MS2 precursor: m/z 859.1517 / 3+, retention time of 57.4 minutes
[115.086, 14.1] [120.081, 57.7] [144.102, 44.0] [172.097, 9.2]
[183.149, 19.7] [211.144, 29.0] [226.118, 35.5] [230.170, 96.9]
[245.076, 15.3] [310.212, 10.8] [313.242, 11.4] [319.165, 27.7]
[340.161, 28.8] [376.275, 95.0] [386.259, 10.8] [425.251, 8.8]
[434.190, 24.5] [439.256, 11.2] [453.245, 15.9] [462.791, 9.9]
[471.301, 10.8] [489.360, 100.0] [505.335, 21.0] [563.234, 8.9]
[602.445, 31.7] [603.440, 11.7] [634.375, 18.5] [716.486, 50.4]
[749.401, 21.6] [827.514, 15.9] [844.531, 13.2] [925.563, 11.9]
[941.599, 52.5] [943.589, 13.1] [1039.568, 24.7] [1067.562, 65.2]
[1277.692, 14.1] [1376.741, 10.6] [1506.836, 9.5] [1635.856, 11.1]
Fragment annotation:
m/z 376.275: y1
m/z 489.360: y2
m/z 602.445: y3
m/z 716.486: y4
m/z 844.531: y5
m/z 941.599: y6
m/z 471.301: y6²⁺
m/z 1067.562: b6
m/z 1277.692: b8
m/z 827.514: y5-NH3
m/z 462.791: y6-NH3²⁺
m/z 1039.568: a6
m/z 183.149: internal-PL-CO
m/z 211.144: internal-PL
m/z 226.118: internal-PQ
m/z 245.076: internal-DE
m/z 310.212: internal-PLV
m/z 340.161: internal-PQN
m/z 439.256: internal-PLVE
m/z 453.245: internal-PQNL
m/z 120.081: F immonium
m/z 230.170: whole tag
Match: (+229.16)-VFDEFK(+72.02)PLVEEPQNLIK(+229.16) (75%)

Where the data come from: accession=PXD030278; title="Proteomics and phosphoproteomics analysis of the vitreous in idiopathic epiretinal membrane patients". Sample origin: Homo sapiens. Sample conditions: material: vitreous humor. Proteolytic enzyme: trypsin. Fragment spectra were generated by HCD and measured on Orbitrap Exploris 480.